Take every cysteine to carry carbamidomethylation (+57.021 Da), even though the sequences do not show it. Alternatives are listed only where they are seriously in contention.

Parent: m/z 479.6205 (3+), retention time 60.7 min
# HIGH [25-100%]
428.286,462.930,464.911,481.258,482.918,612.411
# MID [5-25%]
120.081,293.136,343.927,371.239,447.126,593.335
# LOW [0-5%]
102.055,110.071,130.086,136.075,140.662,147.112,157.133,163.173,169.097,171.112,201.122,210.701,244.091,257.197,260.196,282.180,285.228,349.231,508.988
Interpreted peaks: 147.112 y1+, 260.196 y2+, 428.286 y4+, 612.411 y6+, 171.112 b2+, 130.086 y1-NH3+, 102.055 imm. E
Potential peptides:
* AVENINAIIAPALK (prob. 90%)
Formula: C65H113N17O19
Theoretical neutral mass: 1435.8399 Da
Precursor error: -0.1 ppm
Explained intensity: 15%
Bonds covered: 5 of 13
Observed mass: 1435.840 Da
Order not fixed by the main ion series: A1-V2, E3-I8, I9-A10, P11-A12

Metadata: Sample source (organism): Chlamydomonas reinhardtii. Conditions of this sample: material: cells, membrane-enriched pellet; treatment: UV-B; time: 16 h; medium: High Salt Medium. Protein cleavage by trypsin. Measured on Q Exactive HF.